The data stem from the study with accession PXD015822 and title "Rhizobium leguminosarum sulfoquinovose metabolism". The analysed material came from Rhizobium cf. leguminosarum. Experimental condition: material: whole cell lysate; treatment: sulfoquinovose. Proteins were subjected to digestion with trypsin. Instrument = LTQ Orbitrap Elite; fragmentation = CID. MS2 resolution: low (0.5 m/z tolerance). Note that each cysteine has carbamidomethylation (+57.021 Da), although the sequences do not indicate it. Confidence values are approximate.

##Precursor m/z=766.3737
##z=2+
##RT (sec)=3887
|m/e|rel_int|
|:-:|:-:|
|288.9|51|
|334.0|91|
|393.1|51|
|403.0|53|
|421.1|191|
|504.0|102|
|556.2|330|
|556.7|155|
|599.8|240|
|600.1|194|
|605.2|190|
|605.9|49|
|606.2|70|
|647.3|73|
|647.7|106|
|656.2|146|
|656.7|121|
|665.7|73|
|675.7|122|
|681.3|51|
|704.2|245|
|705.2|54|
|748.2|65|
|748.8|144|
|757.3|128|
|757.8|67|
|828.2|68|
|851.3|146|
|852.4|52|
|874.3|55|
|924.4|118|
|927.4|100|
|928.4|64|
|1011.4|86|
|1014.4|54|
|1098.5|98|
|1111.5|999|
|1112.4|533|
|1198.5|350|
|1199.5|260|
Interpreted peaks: y4 at 504.0; y5 +T at 605.2; y6 +V at 704.2; y7 +F at 851.3; y8 +Y at 1014.4; y9 +P at 1111.5; y9 2+ at 556.2; y10 +S at 1198.5; y10 2+ at 599.8; y11 2+ +L at 656.2; b3 +GYL at 334.0; b4 +S at 421.1; b6 +PY at 681.3; b7 +F at 828.2; b8 +V at 927.4; y11-H2O 2+ at 647.3; b4-H2O at 403.0; a4 at 393.1; p-H2O 2+ at 757.3; y6 isotope at 705.2; y7 isotope at 852.4; b8 isotope at 928.4; y9 isotope at 1112.4; y10 isotope at 1199.5
Match: GYLSPYFVTNQDK
Confidence: very strong
Elemental formula: C71H102N16O22 | Calculated mass: 1530.7355 Da | Precursor mass error: -1.7 ppm | Matched intensity: 74% | Bonds covered: 8 of 12 | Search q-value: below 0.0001